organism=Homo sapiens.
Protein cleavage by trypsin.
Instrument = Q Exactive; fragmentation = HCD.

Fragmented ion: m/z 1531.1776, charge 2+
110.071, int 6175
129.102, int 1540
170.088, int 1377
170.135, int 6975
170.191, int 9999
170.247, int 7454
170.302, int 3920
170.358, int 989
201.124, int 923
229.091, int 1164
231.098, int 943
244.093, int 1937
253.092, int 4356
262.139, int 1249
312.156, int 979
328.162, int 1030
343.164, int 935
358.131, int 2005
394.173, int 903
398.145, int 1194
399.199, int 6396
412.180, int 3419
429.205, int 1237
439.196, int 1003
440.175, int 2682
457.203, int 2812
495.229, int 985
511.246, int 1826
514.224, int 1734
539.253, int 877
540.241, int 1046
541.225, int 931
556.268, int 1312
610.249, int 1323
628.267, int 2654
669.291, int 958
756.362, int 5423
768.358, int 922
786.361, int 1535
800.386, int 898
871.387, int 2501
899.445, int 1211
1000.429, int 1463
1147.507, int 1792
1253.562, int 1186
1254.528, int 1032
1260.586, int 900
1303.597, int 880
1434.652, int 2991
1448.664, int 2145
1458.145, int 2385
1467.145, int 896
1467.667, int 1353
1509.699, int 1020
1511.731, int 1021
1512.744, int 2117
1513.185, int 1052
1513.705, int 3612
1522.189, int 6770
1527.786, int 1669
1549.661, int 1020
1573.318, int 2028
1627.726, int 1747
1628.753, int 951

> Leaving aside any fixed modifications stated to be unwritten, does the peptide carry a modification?
Nope.

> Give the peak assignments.
262.139 y2 | 399.199 y3 | 514.224 y4 | 628.267 y5 | 756.362 y6 | 871.387 y7 | 1000.429 y8 | 1147.507 y9 | 1260.586 y10 | 1434.652 y12 | 1549.661 y13 | 1253.562 y23++ | 328.162 b4 | 457.203 b5 | 556.268 b6 | 786.361 b8 | 899.445 b9 | 1627.726 b17 | 1458.145 b28++ | 610.249 y5-H2O | 439.196 b5-H2O | 440.175 b5-NH3 | 539.253 b6-NH3 | 768.358 b8-H2O | 129.102 a2 | 429.205 a5 | 1522.189 p-H2O++ | 201.124 internal VT | 229.091 internal GGN | 231.098 internal TE | 244.093 internal NE | 253.092 internal HD | 495.229 internal KNDH | 110.071 immonium H

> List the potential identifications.
VGGNEVTELSTGSSGHDSSLFEDKNDHDK
Match probability: 99%